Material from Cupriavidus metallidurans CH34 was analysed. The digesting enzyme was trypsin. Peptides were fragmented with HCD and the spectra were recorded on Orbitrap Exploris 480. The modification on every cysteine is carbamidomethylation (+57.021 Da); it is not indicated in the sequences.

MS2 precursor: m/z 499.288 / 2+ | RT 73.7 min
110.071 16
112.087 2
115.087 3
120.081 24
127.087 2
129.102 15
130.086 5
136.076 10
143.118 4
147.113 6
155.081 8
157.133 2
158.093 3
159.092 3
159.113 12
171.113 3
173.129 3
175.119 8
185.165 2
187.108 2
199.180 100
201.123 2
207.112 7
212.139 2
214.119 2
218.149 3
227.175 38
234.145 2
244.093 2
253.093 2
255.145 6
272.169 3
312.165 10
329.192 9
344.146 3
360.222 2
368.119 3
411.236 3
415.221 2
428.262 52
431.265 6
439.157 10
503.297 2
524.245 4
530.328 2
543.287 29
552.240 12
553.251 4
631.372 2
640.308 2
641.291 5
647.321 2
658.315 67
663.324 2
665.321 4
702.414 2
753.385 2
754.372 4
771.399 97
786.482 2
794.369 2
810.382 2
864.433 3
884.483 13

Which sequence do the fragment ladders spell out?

Precursor m/z 499.288, charge 2+, neutral mass 996.561 Da.

The y ladder begins at 19.018 (water plus a proton) and is read from the C-terminus:
y1 175.119: +156.101 = R
y2 272.169: +97.050 = P
y3 329.192: +57.023 = G
y4 428.262: +99.070 = V
y5 543.287: +115.025 = D
y6 658.315: +115.028 = tentatively D
y7 771.399: +113.084 = L/I
y8 884.483: +113.084 = L/I
Going from the last y ion to the whole peptide (MH+): 113.09 = L/I

Result: LLL[115.028 Da]DVGPR, incomplete where a mass is shown. I and L are not distinguished.

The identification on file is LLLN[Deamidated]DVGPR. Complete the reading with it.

115.028 = N[Deamidated] (calculated 115.027)
The peptide's calculated mass is 996.560 Da.

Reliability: near certain
Interpreted peaks: 112.087 (immonium R-NH3), 127.087 (int(GP-CO)), 155.081 (int(GP)), 158.093 (y1-NH3), 175.119 (y1), 199.180 (a2), 227.175 (b2), 255.145 (y2-NH3), 272.169 (y2), 312.165 (y3-NH3), 329.192 (y3), 344.146 (int(LN[Deamidated]D)), 411.236 (y4-NH3), 428.262 (y4), 543.287 (y5), 640.308 (y6-H2O), 641.291 (y6-NH3), 658.315 (y6), 753.385 (y7-H2O), 754.372 (y7-NH3), 771.399 (y7), 884.483 (y8)